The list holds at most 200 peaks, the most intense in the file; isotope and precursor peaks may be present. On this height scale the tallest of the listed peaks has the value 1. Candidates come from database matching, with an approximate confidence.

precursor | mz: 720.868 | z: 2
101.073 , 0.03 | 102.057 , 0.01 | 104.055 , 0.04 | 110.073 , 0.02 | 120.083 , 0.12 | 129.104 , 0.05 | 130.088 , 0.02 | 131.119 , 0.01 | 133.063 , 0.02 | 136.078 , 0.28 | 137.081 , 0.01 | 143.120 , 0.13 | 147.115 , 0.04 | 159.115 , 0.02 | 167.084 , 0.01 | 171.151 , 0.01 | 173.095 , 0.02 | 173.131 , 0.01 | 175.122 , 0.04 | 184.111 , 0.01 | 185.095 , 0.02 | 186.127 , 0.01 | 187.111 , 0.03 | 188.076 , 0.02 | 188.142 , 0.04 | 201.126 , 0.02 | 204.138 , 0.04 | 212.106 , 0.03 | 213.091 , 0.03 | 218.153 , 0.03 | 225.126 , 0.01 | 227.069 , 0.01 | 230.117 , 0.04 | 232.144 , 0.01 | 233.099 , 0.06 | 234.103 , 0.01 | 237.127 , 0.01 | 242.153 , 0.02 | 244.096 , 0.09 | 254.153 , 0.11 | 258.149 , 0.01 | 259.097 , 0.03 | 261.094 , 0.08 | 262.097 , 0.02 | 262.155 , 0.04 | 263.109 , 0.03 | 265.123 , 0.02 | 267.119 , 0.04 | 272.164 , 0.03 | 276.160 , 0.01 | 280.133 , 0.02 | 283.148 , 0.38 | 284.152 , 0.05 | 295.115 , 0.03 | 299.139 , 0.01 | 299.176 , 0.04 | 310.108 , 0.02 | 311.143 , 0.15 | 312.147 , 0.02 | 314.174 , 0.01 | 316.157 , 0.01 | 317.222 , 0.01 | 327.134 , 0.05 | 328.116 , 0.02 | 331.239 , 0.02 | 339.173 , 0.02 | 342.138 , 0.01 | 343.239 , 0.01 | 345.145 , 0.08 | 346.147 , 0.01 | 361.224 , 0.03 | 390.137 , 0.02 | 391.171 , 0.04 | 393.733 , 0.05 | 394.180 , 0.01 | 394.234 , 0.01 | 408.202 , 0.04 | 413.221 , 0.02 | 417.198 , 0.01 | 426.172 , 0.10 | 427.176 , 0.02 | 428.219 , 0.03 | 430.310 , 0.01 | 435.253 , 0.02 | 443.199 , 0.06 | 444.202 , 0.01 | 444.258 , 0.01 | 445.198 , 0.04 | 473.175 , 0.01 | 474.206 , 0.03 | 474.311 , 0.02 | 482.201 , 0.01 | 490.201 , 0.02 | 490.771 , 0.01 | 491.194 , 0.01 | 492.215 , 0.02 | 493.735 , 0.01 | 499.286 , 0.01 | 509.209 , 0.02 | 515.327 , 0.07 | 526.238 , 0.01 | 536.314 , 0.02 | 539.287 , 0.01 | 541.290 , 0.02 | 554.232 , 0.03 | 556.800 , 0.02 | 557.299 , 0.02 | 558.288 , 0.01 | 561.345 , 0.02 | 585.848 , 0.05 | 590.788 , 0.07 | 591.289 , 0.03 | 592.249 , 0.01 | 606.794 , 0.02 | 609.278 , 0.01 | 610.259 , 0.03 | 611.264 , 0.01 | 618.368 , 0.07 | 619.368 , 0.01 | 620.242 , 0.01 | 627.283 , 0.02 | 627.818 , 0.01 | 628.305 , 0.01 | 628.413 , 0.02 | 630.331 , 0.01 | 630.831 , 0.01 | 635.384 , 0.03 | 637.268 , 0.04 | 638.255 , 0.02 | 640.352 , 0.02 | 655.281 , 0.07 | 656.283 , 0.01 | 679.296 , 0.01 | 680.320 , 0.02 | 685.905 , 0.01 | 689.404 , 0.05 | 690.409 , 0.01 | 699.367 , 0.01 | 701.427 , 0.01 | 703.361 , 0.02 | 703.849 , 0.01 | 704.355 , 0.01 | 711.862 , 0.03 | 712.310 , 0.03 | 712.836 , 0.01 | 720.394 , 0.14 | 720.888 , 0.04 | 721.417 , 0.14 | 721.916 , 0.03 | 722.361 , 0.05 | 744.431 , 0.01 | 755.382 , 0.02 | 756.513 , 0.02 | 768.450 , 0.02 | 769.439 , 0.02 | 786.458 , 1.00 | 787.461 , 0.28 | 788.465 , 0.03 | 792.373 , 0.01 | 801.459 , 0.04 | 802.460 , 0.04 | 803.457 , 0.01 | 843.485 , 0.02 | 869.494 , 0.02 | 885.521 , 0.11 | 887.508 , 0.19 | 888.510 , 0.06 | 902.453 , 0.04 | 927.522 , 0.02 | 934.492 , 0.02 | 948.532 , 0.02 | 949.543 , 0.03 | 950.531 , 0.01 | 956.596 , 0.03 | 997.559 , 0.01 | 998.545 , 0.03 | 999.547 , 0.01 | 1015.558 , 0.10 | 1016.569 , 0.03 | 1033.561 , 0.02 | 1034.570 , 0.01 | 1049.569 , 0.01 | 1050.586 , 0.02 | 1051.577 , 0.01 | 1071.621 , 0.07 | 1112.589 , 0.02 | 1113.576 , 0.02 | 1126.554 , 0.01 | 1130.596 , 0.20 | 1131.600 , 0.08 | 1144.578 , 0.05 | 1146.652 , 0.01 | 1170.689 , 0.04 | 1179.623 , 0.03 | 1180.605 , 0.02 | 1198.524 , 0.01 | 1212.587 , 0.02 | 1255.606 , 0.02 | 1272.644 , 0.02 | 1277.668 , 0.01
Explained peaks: 175.122 y1, 262.155 y2, 361.224 y3, 474.311 y4, 561.345 y5, 618.368 y6, 689.404 y7, 786.458 y8, 393.733 y8++, 887.508 y9, 444.258 y9++, 1015.558 y10, 1130.596 y11, 1277.668 y12, 311.143 b2, 426.172 b3, 554.232 b4, 655.281 b5, 768.450 y8-H2O, 769.439 y8-NH3, 869.494 y9-H2O, 435.253 y9-H2O++, 997.559 y10-H2O, 998.545 y10-NH3, 499.286 y10-H2O++, 1112.589 y11-H2O, 1113.576 y11-NH3, 556.800 y11-H2O++, 630.331 y12-H2O++, 637.268 b5-H2O, 638.255 b5-NH3, 283.148 a2, 526.238 a4, 627.283 a5, 711.862 prec-H2O++, 159.115 internal VS-CO, 173.131 internal SI-CO, 187.111 internal VS, 201.126 internal SI, 212.106 internal QT-H2O, 230.117 internal QT, 244.096 internal DQ, 258.149 internal GSI, 263.109 internal FD, 327.134 internal DQT-H2O, 345.145 internal DQT, 492.215 internal FDQT, 101.073 immonium Q, 120.083 immonium F, 136.078 immonium Y, 137.081 immonium Y isotope, 284.152 a2 isotope, 312.147 b2 isotope, 346.147 internal DQT isotope, 394.234 y8++ isotope, 427.176 b3 isotope, 619.368 y6 isotope, 630.831 y12-H2O++ isotope, 656.283 b5 isotope, 690.409 y7 isotope, 787.461 y8 isotope, 788.465 y8 2nd isotope, 888.510 y9 isotope, 999.547 y10-NH3 isotope, 1016.569 y10 isotope, 1131.600 y11 isotope
Rank 1: YFDQTPAGSIVSR, very strong
Mods: none
Molecular formula: C64H97N17O21
Explained intensity: 56%
Backbone bonds with an ion: 12 of 12
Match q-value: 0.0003
Observed mass: 1439.721 Da
Stretches of unproven order: none
Probably mixed in: ATVVDAEKLPTLGK (2+, m/z 721.43): 147.115 y1, 173.095 b2, 204.138 y2, 272.164 b3, 317.222 y3, 515.327 y5, 557.299 b6, 628.413 y6, 756.513 y7, 927.522 b9, 956.596 y9, 1071.621 y10, 1170.689 y11

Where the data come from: Experimental condition: material: bacterial cells; medium: meat simulation medium; time: exponential growth phase. Proteins were proteolysed with trypsin. Fragment spectra were generated by HCD and measured on Q Exactive HF-X.